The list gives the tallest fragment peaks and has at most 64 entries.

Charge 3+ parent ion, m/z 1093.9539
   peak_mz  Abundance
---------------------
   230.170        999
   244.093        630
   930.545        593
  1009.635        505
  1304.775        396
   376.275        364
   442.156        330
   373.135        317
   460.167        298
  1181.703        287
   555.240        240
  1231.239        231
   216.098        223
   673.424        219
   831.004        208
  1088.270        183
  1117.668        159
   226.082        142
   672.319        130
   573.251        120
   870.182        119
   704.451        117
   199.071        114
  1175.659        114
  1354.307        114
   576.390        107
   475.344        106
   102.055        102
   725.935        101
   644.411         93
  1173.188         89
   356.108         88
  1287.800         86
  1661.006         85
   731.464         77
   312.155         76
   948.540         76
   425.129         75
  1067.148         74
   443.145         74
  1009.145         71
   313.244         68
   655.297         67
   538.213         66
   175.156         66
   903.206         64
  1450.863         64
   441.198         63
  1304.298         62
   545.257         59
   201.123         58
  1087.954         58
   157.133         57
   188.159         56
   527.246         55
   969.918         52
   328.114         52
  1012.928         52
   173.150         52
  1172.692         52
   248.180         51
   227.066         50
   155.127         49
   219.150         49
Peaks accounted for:
376.275: y1
475.344: y2
576.390: y3
704.451: y4
930.545: y6
1287.800: y7
644.411: y7 2+
1450.863: y8
725.935: y8 2+
1661.006: y10
831.004: y10 2+
1009.635: y11 2+
1067.148: y12 2+
1117.668: y13 2+
1181.703: y14 2+
1231.239: y15 2+
1304.775: y16 2+
1354.307: y17 2+
1012.928: y20 3+
244.093: b2
373.135: b3
460.167: b4
573.251: b5
672.319: b6
1175.659: b16 2+
1172.692: y14-H2O 2+
1173.188: y14-NH3 2+
226.082: b2-H2O
227.066: b2-NH3
356.108: b3-NH3
442.156: b4-H2O
443.145: b4-NH3
555.240: b5-H2O
655.297: b6-NH3
216.098: a2
545.257: a5
1087.954: p-H2O 3+
1088.270: p-NH3 3+
201.123: internal SL
731.464: internal K[TMT6plex]PIY
102.055: immonium E
230.170: intact tag
Best hit: NEESLVFVQTDK[TMT6plex]PIYK[TMT6plex]PEQTVK[TMT6plex]
How sure: firm, 99%
Chemical formula: C141[13C]12H246N31[15N]3O44
Calculated mass: 3278.8371 Da
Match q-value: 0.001
From protein: Alpha-2-macroglobulin (A2M, Q7SIH1)
Protein's organism: Bos taurus
Residues the ladder does not order: N1-E2, P13-I14, P17-E18

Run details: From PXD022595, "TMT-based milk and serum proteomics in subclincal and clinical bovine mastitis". Material from Bos taurus was analysed. Sample details: material: serum. The proteins underwent trypsin digestion. Acquired on Q Exactive.